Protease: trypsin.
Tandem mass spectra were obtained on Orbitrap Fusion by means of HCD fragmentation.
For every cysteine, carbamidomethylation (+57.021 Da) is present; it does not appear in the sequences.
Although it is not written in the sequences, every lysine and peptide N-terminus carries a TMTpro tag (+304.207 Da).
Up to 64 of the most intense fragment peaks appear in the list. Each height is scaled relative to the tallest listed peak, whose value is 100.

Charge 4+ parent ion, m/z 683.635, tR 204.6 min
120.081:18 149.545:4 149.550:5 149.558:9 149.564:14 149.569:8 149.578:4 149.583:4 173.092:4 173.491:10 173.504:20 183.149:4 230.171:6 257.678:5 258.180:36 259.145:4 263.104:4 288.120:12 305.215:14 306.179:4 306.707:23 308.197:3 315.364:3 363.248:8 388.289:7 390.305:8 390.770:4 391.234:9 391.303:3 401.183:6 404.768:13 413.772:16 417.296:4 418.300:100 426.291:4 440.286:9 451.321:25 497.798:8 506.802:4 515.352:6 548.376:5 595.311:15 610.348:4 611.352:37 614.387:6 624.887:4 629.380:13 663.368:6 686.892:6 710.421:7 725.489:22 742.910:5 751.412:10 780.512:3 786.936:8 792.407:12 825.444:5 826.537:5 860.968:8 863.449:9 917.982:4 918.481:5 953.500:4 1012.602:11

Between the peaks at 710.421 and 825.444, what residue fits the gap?
The step is 115.023; aspartate (D) has residue mass 115.027 and matches it.

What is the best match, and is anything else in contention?
LPPLTADFAEDKDVCK (very high)

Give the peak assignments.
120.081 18 F immonium
149.545 4 n/a
149.550 5 n/a
149.558 9 n/a
149.564 14 n/a
149.569 8 n/a
149.578 4 n/a
149.583 4 n/a
173.092 4 int TA
173.491 10 n/a
173.504 20 n/a
183.149 4 n/a
230.171 6 n/a
257.678 5 n/a
258.180 36 n/a
259.145 4 n/a
263.104 4 int DF
288.120 12 int TAD
305.215 14 tag ion
306.179 4 y2 2+
306.707 23 n/a
308.197 3 int PPL
315.364 3 n/a
363.248 8 n/a
388.289 7 n/a
390.305 8 a1
390.770 4 n/a
391.234 9 n/a
391.303 3 n/a
401.183 6 n/a
404.768 13 n/a
413.772 16 n/a
417.296 4 n/a
418.300 100 b1
426.291 4 n/a
440.286 9 n/a
451.321 25 y1
497.798 8 n/a
506.802 4 n/a
515.352 6 b2
548.376 5 n/a
595.311 15 int PPLTAD
610.348 4 n/a
611.352 37 y2
614.387 6 n/a
624.887 4 n/a
629.380 13 y5 2+
663.368 6 int DKD
686.892 6 y6 2+
710.421 7 y3
725.489 22 b4
742.910 5 n/a
751.412 10 y7 2+
780.512 3 n/a
786.936 8 y8 2+
792.407 12 int EDKD
825.444 5 y4
826.537 5 b5
860.968 8 n/a
863.449 9 n/a
917.982 4 y10 2+
918.481 5 y10 2+ M+1
953.500 4 y11 2+
1012.602 11 b7

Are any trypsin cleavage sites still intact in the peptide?
Missed after K12; count 1.

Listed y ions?
y1, y2, y3, y4, y5, y6, y7, y8, y10 and y11.

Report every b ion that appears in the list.
b1, b2, b4, b5 and b7.

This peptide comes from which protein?
Albumin (ALB, P02769, Bos taurus), residues 325 to 340.